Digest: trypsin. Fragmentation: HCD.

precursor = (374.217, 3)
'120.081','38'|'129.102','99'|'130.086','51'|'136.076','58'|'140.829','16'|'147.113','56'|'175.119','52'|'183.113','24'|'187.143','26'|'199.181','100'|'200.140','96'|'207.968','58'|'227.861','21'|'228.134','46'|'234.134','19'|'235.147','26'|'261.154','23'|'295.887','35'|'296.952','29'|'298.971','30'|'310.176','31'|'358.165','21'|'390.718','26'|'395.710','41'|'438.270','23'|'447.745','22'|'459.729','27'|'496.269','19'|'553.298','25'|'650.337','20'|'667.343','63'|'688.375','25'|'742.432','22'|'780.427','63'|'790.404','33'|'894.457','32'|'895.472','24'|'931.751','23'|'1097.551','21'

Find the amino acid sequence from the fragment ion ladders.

With a charge of 3+, the precursor at m/z 374.217 amounts to 1119.629 Da as a neutral molecule.

From a start of water plus a proton (19.018), the y ions read from the C-terminal end:
y1 147.113: +128.095 = K
y2 310.176: +163.063 = Y
y3 438.270: +128.094 = K
y4 553.298: +115.028 = D
y5 667.343: +114.045 = N
y6 780.427: +113.084 = L/I
From the final y ion to the full peptide (MH+): 340.21 = residues left unassigned

From these steps alone: (340.21 Da)LNDKYK. L is written for L/I.

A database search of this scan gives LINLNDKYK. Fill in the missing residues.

LIN weighs 340.211, for the gap of 340.21.
Whole peptide: calculated 1119.629 Da, measured 1119.629.

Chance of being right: 0.99
Ions assigned: 129.102: y(1)-H2O, 130.086: y(1)-NH3, 136.076: imm(Y), 147.113: y(1), 199.181: a(2), 310.176: y(2), 390.718: y(6)^2+, 438.270: y(3), 553.298: y(4), 667.343: y(5), 780.427: y(6)